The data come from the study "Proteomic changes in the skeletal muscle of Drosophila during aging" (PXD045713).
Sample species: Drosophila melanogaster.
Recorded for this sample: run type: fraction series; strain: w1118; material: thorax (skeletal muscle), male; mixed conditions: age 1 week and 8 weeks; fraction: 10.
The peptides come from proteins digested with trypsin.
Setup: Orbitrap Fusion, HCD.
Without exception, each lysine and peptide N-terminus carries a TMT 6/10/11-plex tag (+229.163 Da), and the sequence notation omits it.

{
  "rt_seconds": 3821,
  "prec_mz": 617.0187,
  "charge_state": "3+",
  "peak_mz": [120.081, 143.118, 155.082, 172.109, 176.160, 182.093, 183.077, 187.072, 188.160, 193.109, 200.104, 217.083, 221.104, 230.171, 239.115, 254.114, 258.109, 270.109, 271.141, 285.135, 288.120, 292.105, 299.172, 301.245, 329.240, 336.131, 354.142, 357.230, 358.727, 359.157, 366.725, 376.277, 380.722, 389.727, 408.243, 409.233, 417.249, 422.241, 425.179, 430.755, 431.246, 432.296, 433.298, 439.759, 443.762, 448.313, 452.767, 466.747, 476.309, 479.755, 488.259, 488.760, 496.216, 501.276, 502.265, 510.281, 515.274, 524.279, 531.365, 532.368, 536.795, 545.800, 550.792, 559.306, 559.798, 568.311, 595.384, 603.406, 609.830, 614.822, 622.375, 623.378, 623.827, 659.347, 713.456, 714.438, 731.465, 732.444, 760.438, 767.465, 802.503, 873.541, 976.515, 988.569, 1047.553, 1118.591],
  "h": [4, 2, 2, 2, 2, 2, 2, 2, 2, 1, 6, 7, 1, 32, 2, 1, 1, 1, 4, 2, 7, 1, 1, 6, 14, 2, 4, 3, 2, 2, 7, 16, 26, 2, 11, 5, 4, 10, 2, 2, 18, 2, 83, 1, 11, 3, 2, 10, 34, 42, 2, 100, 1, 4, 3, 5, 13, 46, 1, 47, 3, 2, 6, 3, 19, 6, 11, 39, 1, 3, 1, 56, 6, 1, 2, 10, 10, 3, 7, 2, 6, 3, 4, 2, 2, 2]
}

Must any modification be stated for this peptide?
The answer is no.

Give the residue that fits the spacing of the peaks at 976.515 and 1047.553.
The peaks are 71.038 apart, matching alanine (A) with residue mass 71.037.

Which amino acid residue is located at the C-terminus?
Lysine, written K.

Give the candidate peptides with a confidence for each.
VFFHTDAAQAVGK
How sure: 99%
Other possibilities: none

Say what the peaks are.
120.081 [F immonium]; 172.109 [int. AQ-CO]; 187.072 [int. DA]; 200.104 [int. AQ]; 217.083 [int. TD]; 221.104 [int. HT-H2O]; 230.171 [tag ion]; 239.115 [int. HT]; 258.109 [int. DAA]; 270.109 [int. TDA-H2O]; 271.141 [int. AAQ]; 285.135 [int. FH]; 288.120 [int. TDA]; 299.172 [int. QAV]; 301.245 [a1]; 329.240 [b1]; 336.131 [int. HTD-H2O]; 354.142 [int. HTD]; 359.157 [int. TDAA]; 376.277 [y1]; 380.722 [b4++]; 422.241 [b5-H2O++]; 425.179 [int. HTDA]; 431.246 [b5++]; 433.298 [y2]; 448.313 [a2]; 476.309 [b2]; 479.755 [b6-H2O++]; 488.760 [b6++]; 515.274 [b7-H2O++]; 524.279 [b7++]; 532.368 [y3]; 536.795 [y9-NH3++]; 550.792 [b8-H2O++]; 559.798 [b8++]; 595.384 [a3]; 603.406 [y4]; 614.822 [b9-H2O++]; 623.378 [b3]; 623.827 [b9++]; 659.347 [b10++]; 714.438 [y5-NH3]; 731.465 [y5]; 732.444 [a4]; 760.438 [b4]; 802.503 [y6]; 873.541 [y7]; 976.515 [b6]; 988.569 [y8]; 1047.553 [b7]; 1118.591 [b8]

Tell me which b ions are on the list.
b1, b2, b3, b4, b5, b6, b7, b8, b9 and b10.

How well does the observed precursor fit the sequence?
Theoretical m/z 617.0173; mass error +2.3 ppm.